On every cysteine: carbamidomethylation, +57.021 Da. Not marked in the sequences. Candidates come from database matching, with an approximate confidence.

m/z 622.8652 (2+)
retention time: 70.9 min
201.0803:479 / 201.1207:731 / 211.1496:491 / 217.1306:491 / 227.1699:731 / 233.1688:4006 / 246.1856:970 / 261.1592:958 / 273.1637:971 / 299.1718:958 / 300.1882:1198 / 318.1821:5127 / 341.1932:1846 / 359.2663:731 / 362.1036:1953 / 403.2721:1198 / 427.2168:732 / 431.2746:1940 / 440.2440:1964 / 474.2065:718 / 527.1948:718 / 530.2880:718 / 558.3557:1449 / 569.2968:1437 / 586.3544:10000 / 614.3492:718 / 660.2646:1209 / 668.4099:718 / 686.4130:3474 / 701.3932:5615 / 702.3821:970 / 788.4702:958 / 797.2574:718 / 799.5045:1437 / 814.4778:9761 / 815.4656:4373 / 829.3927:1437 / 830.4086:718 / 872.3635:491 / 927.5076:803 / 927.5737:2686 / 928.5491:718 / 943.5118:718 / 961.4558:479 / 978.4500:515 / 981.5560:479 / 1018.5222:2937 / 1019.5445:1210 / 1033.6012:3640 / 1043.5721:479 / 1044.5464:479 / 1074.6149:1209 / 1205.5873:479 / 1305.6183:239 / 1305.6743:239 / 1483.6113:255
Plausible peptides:
- GLFIIDPSGVVK: 0.99
Mods: none | Theoretical neutral mass: 1243.7176 Da | Precursor mass error: -1.4 ppm | Bond coverage: 6 of 11 | Order not fixed by the main ion series: G1-L2, P7-V10, V11-K12
Matched peaks: 246.1856 [y2] | 318.1821 [b3] | 403.2721 [a4] | 431.2746 [b4] | 586.3544 [y6] | 614.3492 [parent-NH3²⁺] | 701.3932 [y7] | 814.4778 [y8] | 927.5737 [y9] | 981.5560 [b10-H2O] | 1074.6149 [y10]

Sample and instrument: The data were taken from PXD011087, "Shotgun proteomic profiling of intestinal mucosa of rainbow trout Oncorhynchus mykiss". Species sampled: Oncorhynchus mykiss. Sample details: material: posterior intestinal mucosa; treatment: Yersinia ruckeri biotype 2 (A7959-11) bath exposure; time: 3 days post exposure; extract: FASP tryptic digest. Proteolysis: trypsin. Data acquired on TripleTOF 5600.